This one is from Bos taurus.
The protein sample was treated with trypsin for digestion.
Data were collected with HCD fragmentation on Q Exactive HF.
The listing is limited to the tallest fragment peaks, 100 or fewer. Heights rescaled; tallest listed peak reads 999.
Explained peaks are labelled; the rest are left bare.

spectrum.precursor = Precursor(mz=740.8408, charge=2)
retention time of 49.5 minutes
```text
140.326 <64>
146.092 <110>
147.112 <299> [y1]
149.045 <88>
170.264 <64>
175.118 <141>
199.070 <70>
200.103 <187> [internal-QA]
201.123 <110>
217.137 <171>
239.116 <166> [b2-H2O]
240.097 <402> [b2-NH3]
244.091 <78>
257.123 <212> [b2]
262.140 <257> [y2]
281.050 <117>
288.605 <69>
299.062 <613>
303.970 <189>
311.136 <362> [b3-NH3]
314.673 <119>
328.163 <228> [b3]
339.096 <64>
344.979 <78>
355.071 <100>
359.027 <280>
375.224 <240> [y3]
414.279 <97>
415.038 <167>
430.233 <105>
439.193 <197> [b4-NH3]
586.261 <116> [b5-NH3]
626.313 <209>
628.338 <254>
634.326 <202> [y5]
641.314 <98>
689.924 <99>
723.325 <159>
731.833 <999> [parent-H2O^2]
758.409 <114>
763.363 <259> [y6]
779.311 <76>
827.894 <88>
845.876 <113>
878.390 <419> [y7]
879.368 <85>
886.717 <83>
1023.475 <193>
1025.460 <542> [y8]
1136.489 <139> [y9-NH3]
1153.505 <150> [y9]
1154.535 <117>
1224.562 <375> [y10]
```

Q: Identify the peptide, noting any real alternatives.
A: QQAQFDEC[+57.0215]VLDK (0.99)

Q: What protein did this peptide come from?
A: NADH dehydrogenase [ubiquinone] 1 alpha subcomplex subunit 8 (NDUFA8, P42029), residues 103 to 114.